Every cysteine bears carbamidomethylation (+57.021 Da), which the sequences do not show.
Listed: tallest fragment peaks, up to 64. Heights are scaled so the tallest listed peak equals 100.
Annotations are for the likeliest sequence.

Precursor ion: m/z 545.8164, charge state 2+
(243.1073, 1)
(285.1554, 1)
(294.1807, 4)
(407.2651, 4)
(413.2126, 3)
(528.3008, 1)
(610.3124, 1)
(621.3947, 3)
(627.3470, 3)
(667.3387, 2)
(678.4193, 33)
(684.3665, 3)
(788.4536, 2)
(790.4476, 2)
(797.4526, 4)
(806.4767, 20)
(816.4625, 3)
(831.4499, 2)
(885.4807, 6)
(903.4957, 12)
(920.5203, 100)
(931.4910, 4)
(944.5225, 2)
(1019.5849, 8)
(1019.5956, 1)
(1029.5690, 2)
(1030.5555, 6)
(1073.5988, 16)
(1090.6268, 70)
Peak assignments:
y2 +FK 294.1807
y3 +I 407.2651
y4 +K[+86.0368] 621.3947
y5 +G 678.4193
y6 +Q 806.4767
y7 +N 920.5203
y8 +V 1019.5849
b3 +AVN 285.1554
b4 +Q 413.2126
b6 +GK[+86.0368] 684.3665
b7 +I 797.4526
b8 +F 944.5225
y7-NH3 903.4957
b6-NH3 667.3387
parent 1090.6268
int NQ 243.1073
Ranking:
1. AVNQGK[+86.0368]IFK - 0.90
Mods: hydroxyisobutyrylation on K6
Theoretical neutral mass: 1089.6182 Da
Precursor error: +0.0 ppm
Explained intensity: 85%
Taxon: Mus musculus
Observed mass: 1089.618 Da
Order not shown by the fragments: none

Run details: The analysed material came from Mus musculus. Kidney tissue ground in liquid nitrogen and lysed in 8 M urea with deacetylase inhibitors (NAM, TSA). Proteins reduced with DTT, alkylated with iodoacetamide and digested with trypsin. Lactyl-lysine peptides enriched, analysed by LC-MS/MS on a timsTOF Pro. Recorded for this sample: material: kidney. The digest was prepared with trypsin. Acquisition instrument: timsTOF Pro. Fragments with a clear isotope pattern were recalculated as singly charged ions.